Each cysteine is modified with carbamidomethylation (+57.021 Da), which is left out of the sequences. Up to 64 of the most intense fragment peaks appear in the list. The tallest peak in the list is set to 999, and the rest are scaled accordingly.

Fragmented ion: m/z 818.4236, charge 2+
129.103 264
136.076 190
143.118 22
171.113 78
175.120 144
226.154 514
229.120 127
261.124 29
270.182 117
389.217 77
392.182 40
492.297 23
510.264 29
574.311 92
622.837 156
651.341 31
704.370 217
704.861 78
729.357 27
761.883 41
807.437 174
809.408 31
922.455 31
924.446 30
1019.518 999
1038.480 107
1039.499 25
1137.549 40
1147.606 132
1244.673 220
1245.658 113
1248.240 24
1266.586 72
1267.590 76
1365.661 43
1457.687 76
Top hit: IDYPKPDGVLTFDR, probability 99%
Formula: C75H114N18O23; Explained intensity: 76%; Bonds covered: 9 of 13; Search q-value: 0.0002; Protein: Electron transfer flavoprotein-ubiquinone oxidoreductase (BruAb1_0640, Q57EB9); Protein positions: 444-457; Precursor neutral mass: 1634.833 Da; Residues whose order the peaks leave open: G8-V9, L10-D13
Assignments: imm Y at 136.076, y1 at 175.120, PK internal at 226.154, b2 at 229.120, YP internal at 261.124, GVL internal at 270.182, YPK internal at 389.217, b3 at 392.182, y9^2 at 510.264, y10^2 at 574.311, y11^2 at 622.837, y5 at 651.341, y12^2 at 704.370, y13^2 at 761.883, y7 at 807.437, p-H2O^2 at 809.408, y8 at 922.455, y9 at 1019.518, y10 at 1147.606, y11 at 1244.673

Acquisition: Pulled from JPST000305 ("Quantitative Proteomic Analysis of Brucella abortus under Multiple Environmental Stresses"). Sampled organism(s): Brucella abortus. Sample conditions: strain: 104-M; material: cells. The peptides come from proteins digested with trypsin. Source instrument: Q Exactive.